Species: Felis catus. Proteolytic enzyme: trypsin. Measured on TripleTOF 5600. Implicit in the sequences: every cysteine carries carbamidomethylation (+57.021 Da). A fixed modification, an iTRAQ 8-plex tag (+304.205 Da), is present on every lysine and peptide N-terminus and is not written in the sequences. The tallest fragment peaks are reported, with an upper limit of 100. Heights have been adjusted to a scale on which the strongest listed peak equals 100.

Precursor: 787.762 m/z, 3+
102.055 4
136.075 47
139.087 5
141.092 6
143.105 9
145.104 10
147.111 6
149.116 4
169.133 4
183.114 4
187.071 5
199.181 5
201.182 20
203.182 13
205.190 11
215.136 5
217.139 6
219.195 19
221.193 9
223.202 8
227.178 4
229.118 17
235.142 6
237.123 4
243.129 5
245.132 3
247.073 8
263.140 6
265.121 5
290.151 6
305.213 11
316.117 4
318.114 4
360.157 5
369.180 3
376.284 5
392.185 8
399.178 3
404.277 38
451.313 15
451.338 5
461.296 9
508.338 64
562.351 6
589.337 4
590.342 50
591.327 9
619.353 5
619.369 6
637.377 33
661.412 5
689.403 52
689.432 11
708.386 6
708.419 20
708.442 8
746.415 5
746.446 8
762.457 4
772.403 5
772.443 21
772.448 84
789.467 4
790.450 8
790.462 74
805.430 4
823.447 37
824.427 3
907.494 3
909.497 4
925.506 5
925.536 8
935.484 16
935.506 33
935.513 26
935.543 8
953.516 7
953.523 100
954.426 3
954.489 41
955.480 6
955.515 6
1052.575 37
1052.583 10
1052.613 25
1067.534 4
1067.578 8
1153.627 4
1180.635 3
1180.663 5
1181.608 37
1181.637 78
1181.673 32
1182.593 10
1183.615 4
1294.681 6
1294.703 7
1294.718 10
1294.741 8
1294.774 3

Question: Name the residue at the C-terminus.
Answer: Lysine (K)

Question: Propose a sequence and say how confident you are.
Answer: VGEVTYVELLMDAEGK [99%]

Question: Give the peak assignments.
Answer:
ion	m/z
y1	451.313
y2	508.338
y3	637.377
y4	708.419
y5	823.447
y6	954.489
y7	1067.578
y8	1180.663
b1	404.277
b2	461.296
b3	590.342
b4	689.403
b5	790.462
b6	953.523
b7	1052.583
b8	1181.637
b9	1294.718
y3-H2O	619.369
y5-H2O	805.430
b5-H2O	772.448
b6-H2O	935.513
a1	376.284
a3	562.351
int. GE	187.071
int. EV	229.118
int. YV-CO	235.142
int. LM	245.132
int. MD	247.073
int. YV	263.140
int. MDA	318.114
int. LMD	360.157
immonium E	102.055
immonium Y	136.075
intact tag	305.213

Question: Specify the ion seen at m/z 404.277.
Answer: m/z 404.277: b1, the first residue (V), charge 1+.